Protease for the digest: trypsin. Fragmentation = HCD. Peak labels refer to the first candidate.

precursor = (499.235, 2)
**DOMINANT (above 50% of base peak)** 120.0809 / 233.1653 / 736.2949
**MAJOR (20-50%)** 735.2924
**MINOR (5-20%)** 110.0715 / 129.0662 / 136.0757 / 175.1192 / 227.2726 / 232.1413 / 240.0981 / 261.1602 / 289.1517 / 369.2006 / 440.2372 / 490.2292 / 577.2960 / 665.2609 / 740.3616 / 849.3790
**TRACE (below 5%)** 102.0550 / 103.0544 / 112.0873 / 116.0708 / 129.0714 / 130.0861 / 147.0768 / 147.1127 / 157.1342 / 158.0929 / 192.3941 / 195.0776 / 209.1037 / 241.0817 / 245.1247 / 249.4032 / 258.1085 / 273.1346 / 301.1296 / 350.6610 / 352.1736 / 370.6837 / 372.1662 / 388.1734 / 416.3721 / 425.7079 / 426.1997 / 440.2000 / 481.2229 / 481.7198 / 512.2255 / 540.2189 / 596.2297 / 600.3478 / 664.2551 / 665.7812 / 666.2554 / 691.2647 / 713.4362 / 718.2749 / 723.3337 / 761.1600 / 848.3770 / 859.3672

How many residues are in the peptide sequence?
8 residues.

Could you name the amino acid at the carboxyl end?
Arginine, symbol R.

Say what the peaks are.
  102.0550 a1
  110.0715 immonium H
  112.0873 immonium R-NH3
  136.0757 immonium Y
  158.0929 y1-NH3
  175.1192 y1
  232.1413 y2
  240.0981 b2-H2O
  241.0817 b2-NH3
  258.1085 b2
  289.1517 y5^2
  352.1736 y3-NH3
  369.2006 y3
  370.6837 y6^2
  372.1662 int. YHA
  426.1997 y7-NH3^2
  440.2372 y4
  490.2292 precursor-H2O^2
  540.2189 b4-H2O
  577.2960 y5
  723.3337 y6-NH3
  740.3616 y6

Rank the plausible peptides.
* EQYHAHGR (very high, 99%)

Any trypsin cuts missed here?
Count: 0.